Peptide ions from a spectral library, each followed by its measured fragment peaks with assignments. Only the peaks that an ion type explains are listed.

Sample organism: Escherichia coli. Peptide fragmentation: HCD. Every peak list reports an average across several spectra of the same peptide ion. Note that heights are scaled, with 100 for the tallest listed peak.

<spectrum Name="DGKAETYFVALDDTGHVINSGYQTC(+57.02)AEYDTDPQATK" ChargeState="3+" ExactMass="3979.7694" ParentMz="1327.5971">
<mass_to_charge>544.310 129.103 372.189 501.232 760.385 283.141 319.198 1011.481 354.178 1038.477 765.343 602.280 860.896 875.413 912.411 301.151 1499.636 226.119 297.156 248.161 1485.664 1238.556 1398.589 1167.516 110.072 1082.518 747.332 526.300 910.432 659.338 584.269 398.205 186.124 1321.929 2048.857 1195.603 1608.728 147.113 993.470 1310.627 894.401 1425.655 1278.573 1719.248 1627.693 1535.193 1934.819 966.973 1847.782 1450.141 2161.941 737.349 1477.153 1526.693 1710.742 983.480 483.222 1336.087</mass_to_charge>
<rel_int>100 29 18 16 12 11 11 11 11 10 10 9 9 8 8 8 7 7 7 7 6 6 6 6 6 6 5 5 5 5 5 5 5 4 4 4 4 4 3 3 3 3 3 3 3 3 3 3 3 3 3 3 2 2 2 2 2 2</rel_int>
<label>"y5" "y1-H2O" "b4" "b5" "y7" "b3-H2O" "y3" "b9" "b4-H2O" "y9" "b7" "b6" "b16++" "y8" "b8" "b3" "y13" "int(PQ)" "int(PQA)" "y2" "y27++" "y11" "y12" "y10" "immonium H" "b10" "b7-H2O" "y5-H2O" "b17++" "y6" "y10++" "int(PQAT)" "int(GK)" "p-NH3+++" "y18" "b11" "y29++" "y1" "b9-H2O" "b12" "b8-H2O" "b13" "y23++" "b31++" "y14" "y28++" "y17" "b18++" "y16" "y26++" "y19" "a7" "y27-NH3++" "b14" "b31-NH3++" "a9" "b5-H2O" "y24++"</label>
</spectrum>
Est. probability: 0.99